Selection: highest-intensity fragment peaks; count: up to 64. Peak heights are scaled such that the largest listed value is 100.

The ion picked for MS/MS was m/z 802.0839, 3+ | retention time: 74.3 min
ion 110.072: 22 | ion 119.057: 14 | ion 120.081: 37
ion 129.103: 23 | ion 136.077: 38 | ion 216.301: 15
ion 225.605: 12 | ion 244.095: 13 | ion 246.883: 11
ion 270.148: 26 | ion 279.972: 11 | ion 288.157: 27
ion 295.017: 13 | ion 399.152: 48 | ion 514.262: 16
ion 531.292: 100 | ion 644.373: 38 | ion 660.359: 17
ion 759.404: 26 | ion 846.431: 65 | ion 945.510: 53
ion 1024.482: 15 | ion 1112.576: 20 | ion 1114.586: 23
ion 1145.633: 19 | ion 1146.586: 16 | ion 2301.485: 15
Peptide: SSLVNSLTNDDISIVSDIPGTTR
Estimated confidence: probable, 90%
Competing matches: none close
Mods: none | Monoisotopic mass: 2403.2129 Da | Precursor mass error: +7.0 ppm | Intensity explained: 51% | Bonds covered: 7 of 22 | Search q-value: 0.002 | From protein: tRNA modification GTPase MSS1, mitochondrial (MSS1, P32559) | Species: Saccharomyces cerevisiae | Order taken from the database: S1-L3, V4-I12, S13-I14, P19-R23
Interpreted peaks:
* 270.148 = b3-H2O
* 288.157 = b3
* 514.262 = y5-NH3
* 531.292 = y5
* 644.373 = y6
* 759.404 = y7
* 846.431 = y8
* 945.510 = y9
* 1145.633 = y11

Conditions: Taxonomy: Saccharomyces cerevisiae. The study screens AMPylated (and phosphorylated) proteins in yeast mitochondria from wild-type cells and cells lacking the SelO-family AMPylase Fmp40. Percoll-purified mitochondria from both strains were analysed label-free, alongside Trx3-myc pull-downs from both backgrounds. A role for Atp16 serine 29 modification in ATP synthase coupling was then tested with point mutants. Experimental condition: material: mitochondria; genotype: wild type; method: Orbitrap Exploris 480, DDA positive mode. The digestion used trypsin. The data were collected using HCD fragmentation.